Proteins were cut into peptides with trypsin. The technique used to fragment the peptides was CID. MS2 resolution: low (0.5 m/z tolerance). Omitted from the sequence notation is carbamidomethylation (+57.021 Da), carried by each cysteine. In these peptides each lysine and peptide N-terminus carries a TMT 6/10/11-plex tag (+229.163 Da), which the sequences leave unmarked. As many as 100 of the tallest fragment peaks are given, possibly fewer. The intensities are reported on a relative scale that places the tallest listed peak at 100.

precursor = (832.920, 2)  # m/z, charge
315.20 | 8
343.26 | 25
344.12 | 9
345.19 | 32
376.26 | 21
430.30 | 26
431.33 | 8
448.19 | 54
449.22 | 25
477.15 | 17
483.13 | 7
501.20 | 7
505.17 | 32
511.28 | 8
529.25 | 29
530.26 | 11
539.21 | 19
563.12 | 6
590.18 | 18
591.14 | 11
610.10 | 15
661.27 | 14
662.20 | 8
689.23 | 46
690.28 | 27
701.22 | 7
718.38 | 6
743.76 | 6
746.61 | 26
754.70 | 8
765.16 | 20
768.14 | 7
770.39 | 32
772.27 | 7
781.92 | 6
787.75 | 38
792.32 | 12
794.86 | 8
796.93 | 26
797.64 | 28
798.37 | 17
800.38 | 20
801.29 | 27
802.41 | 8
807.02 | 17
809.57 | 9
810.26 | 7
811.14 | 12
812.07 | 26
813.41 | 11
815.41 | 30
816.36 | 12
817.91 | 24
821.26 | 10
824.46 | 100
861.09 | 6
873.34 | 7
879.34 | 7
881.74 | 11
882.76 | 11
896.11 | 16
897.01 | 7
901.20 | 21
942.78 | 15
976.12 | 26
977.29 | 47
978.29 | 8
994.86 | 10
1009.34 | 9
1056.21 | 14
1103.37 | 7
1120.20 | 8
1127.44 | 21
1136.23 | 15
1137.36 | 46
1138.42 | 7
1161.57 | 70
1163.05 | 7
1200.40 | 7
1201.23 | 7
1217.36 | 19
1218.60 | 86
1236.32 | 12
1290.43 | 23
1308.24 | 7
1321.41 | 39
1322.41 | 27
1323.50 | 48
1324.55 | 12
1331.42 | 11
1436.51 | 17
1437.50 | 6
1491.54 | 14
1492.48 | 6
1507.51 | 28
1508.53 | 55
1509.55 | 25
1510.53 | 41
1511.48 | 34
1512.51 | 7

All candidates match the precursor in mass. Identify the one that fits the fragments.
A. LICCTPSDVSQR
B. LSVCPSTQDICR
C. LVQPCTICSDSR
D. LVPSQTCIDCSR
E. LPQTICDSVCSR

(B)

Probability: 0.99
Annotated peaks:
315.20 a1
343.26 b1
430.30 b2
431.33 b2+i
448.19 y3
501.20 a3
511.28 b3-H2O
529.25 b3
530.26 b3+i
563.12 y4
661.27 a4
689.23 b4
690.28 b4+i
792.32 y6
873.34 b6
879.34 y7
1136.23 y9
1200.40 b9-NH3
1217.36 y10-H2O or b9
1322.41 y11